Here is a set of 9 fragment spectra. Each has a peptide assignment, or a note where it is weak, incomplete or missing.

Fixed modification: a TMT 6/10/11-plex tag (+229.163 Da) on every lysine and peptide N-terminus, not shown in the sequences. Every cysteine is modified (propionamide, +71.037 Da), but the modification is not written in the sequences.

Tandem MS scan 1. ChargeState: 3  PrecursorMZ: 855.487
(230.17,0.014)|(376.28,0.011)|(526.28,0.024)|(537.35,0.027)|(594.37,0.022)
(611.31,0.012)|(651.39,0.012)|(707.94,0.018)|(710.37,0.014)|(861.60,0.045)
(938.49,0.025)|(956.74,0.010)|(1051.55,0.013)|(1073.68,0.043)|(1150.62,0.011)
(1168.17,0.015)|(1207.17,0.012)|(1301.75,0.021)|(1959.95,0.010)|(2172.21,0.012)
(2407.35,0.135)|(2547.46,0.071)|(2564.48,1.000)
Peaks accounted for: 861.60 y3, 1073.68 y5, 537.35 y5²⁺, 594.37 y6²⁺, 1301.75 y7, 707.94 y8²⁺, 230.17 tag ion, 710.37 b4, 1051.55 b8, 651.39 y7²⁺, 2172.21 y16, 611.31 b3, 1150.62 b9, 376.28 y1
Call: YSMVGGNLVINNPDKQK
Certainty: highly likely
Molecular formula: C105[13C]12H193N26[15N]3O32S | Intensity explained: 17% | Organism: Mus musculus

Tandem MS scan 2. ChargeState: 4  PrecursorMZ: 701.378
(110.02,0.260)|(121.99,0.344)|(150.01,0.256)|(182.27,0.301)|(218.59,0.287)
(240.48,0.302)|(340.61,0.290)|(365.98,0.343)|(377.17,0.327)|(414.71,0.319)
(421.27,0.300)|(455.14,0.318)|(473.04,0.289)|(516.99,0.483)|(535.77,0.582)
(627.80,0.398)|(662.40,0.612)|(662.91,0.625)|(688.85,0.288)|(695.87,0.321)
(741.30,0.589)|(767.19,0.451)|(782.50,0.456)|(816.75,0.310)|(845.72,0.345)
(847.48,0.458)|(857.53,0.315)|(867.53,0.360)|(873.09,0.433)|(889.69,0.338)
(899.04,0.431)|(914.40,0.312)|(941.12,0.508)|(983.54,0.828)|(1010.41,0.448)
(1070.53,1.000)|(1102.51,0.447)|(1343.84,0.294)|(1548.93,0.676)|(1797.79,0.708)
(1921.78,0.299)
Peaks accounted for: 1070.53 y10, 1548.93 b10, 662.40 b8²⁺, 535.77 y10²⁺, 516.99 b10³⁺, 627.80 y12²⁺
Call: GLHKQPGFPQPSPSDDPSLSPR
Certainty: about even

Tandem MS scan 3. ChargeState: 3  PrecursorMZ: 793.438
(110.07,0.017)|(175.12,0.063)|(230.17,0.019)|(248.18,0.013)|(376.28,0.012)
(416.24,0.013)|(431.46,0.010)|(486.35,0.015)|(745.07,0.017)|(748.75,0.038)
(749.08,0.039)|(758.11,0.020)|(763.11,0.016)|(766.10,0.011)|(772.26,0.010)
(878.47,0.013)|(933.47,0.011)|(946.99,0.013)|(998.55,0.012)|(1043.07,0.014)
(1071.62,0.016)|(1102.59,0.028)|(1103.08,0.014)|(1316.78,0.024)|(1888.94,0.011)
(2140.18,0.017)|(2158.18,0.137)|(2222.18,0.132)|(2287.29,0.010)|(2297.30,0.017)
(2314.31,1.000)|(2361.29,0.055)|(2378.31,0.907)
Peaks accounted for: 2378.31 parent, 175.12 y1, 1102.59 b16²⁺, 1316.78 y9, 230.17 tag ion, 2140.18 b16-CH4SO, 486.35 y4, 416.24 b2, 946.99 b13²⁺
Call: GESAM(ox)LVENTKEEVIVR
Certainty: highly likely
Molecular formula: C96[13C]8H178N24[15N]2O34S | Intensity explained: 40% | Organism: Mus musculus

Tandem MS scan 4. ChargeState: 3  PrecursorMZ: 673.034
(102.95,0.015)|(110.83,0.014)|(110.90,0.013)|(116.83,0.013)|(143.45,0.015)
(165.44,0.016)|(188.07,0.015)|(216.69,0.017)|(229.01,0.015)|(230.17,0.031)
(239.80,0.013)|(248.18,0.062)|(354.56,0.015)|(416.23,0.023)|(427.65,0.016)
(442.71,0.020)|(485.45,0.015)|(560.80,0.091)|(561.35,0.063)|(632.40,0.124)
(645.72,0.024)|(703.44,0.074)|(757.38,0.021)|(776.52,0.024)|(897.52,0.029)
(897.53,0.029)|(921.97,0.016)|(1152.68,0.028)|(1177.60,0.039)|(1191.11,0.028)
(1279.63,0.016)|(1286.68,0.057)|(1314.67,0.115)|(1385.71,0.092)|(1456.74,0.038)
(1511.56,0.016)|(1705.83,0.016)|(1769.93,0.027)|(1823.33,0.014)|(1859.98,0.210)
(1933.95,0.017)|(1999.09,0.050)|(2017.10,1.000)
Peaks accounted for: 2017.10 parent, 632.40 y3, 1314.67 b10, 1385.71 b11, 703.44 y4, 1286.68 y9-H2O, 230.17 tag ion, 757.38 b12²⁺
Call: RAAGQYSTSYAQQK
Certainty: about even

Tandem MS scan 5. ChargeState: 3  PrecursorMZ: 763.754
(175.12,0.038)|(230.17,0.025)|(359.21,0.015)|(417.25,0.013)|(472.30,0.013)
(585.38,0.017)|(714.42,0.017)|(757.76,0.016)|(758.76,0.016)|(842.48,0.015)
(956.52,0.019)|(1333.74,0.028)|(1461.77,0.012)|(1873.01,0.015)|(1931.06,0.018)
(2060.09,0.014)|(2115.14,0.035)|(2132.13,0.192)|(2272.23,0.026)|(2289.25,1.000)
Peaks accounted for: 2289.25 parent, 175.12 y1, 2115.14 b14, 1333.74 y9, 230.17 tag ion, 956.52 b6, 585.38 b3, 714.42 b4, 757.76 parent-H2O³⁺, 842.48 b5, 1873.01 b12, 359.21 b1, 417.25 y3, 472.30 b2
Call: ELLEQNPGKFEELER
Certainty: almost certain
Molecular formula: C96[13C]8H167N23[15N]2O32 | Intensity explained: 82% | Organism: Mus musculus

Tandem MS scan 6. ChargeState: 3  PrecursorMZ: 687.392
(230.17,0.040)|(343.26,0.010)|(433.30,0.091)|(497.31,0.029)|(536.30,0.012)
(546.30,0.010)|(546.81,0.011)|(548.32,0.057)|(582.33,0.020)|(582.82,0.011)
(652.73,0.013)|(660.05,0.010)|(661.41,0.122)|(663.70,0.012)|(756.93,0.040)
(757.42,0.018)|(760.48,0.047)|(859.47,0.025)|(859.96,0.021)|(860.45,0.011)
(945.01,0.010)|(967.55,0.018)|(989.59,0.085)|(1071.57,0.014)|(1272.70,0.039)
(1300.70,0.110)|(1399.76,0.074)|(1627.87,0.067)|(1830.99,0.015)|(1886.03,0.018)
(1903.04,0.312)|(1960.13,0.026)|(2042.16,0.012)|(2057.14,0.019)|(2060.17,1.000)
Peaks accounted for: 2060.17 parent, 661.41 y4, 1300.70 b6, 433.30 y2, 989.59 b4, 1399.76 b7, 1627.87 b9, 548.32 y3, 760.48 y5, 230.17 tag ion, 756.93 b8²⁺, 1272.70 a6, 859.47 y10²⁺, 582.33 b5²⁺, 536.30 y7²⁺, 343.26 b1
Call: LCKDCHVIDGK
Certainty: almost certain
Molecular formula: C81[13C]12H157N20[15N]3O24S2 | Intensity explained: 76% | Organism: Mus musculus

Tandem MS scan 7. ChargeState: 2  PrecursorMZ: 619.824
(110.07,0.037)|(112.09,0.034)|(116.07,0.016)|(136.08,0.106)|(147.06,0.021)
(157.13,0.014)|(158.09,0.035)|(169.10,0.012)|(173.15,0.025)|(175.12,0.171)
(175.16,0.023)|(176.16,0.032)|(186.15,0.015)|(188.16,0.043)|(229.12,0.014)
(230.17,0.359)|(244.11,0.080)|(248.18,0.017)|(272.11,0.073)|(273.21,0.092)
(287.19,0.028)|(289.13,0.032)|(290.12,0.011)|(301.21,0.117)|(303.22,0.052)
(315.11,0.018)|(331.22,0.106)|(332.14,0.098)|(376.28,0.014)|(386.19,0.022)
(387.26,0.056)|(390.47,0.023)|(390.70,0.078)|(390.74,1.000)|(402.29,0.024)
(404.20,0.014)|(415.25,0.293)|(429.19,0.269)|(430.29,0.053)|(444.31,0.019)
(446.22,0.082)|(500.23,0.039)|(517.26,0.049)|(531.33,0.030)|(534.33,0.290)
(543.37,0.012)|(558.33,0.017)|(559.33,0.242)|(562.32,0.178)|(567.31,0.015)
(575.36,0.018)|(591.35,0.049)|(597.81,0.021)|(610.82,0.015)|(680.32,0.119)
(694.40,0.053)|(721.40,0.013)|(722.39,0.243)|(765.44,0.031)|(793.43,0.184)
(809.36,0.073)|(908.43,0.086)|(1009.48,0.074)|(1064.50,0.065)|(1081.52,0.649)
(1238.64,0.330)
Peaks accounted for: 230.17 tag ion, 1238.64 parent, 429.19 y3-NH3, 722.39 b4, 559.33 b3, 793.43 b5, 175.12 y1, 680.32 y5, 136.08 Imm-Y, 331.22 b1, 332.14 y2-NH3, 908.43 y7, 446.22 y3, 809.36 y6, 430.29 b2, 694.40 a4, 303.22 a1, 517.26 y4, 500.23 y4-NH3, 158.09 y1-NH3, 112.09 Imm-R-NH3, 765.44 a5, 531.33 a3, 402.29 a2, 610.82 parent-H2O²⁺
Call: TVEYAPCR
Certainty: almost certain
Molecular formula: C51[13C]4H88N13[15N]O16S | Intensity explained: 44% | Organism: Mus musculus

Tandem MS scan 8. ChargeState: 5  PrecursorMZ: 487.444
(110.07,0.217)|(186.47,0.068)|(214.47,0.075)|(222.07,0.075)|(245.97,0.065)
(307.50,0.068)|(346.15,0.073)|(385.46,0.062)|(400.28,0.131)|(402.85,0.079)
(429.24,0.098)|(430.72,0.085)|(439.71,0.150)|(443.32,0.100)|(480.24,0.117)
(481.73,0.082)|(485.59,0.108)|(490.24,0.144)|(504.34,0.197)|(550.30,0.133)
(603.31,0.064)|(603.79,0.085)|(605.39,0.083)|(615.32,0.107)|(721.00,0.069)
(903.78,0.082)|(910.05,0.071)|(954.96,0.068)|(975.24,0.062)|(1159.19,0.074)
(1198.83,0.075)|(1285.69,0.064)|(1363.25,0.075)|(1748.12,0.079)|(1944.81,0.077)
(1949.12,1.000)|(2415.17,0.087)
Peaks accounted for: 110.07 Imm-H, 504.34 y3, 439.71 b5²⁺, 490.24 b6²⁺, 550.30 y8²⁺, 485.59 y11³⁺, 429.24 y6²⁺, 430.72 b5-H2O²⁺, 605.39 y4
Call: CHAEHTPEEEIDHTGAK
Certainty: highly likely
Molecular formula: C97[13C]8H163N27[15N]2O35S | Intensity explained: 28% | Organism: Mus musculus

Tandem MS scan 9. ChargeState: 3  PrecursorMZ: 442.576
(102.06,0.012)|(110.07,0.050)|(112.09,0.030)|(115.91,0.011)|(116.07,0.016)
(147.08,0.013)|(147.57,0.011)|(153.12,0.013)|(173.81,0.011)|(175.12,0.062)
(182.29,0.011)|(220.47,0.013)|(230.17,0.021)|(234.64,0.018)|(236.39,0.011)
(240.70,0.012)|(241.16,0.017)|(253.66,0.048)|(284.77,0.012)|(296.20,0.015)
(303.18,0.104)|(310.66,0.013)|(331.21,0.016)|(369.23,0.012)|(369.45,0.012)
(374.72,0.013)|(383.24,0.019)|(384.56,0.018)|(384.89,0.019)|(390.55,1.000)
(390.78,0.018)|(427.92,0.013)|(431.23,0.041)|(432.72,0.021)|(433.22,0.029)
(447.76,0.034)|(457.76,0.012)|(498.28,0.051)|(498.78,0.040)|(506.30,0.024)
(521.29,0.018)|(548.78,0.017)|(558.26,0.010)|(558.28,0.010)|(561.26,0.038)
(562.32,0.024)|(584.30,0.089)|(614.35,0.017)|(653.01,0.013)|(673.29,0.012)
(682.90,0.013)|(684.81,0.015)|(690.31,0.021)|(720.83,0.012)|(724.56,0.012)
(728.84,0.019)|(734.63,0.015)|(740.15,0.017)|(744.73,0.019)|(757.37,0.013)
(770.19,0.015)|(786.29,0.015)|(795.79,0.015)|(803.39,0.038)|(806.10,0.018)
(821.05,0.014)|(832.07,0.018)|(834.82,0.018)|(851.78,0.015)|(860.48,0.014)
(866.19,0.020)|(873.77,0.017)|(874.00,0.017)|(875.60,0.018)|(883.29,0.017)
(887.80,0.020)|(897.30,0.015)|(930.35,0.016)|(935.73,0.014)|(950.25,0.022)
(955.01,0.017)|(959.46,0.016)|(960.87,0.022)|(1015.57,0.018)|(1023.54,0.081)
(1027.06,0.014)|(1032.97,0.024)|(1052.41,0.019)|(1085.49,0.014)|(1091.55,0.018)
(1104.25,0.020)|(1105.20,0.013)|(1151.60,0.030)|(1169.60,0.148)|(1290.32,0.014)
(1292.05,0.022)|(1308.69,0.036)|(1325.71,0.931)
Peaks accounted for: 1325.71 parent, 303.18 y2, 1023.54 b6, 175.12 y1, 110.07 Imm-H, 253.66 b2-NH3²⁺, 561.26 y4, 803.39 y6, 447.76 b5²⁺, 112.09 Imm-R-NH3, 1151.60 b7, 506.30 b2-NH3, 690.31 y5, 230.17 tag ion, 383.24 b4²⁺, 374.72 b4-NH3²⁺, 673.29 y5-NH3, 102.06 Imm-E
Call: HRLEEEQR
Certainty: highly likely
Molecular formula: C52[13C]4H93N18[15N]O18 | Intensity explained: 38% | Organism: Mus musculus

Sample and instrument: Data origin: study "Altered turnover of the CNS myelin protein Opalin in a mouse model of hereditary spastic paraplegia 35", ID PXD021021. The material is from Mus musculus. Enzymatic digestion was performed using trypsin. Instrument: LTQ Orbitrap Velos. The peak lists were processed by MaxQuant, which moves fragments of known charge to their 1+ m/z.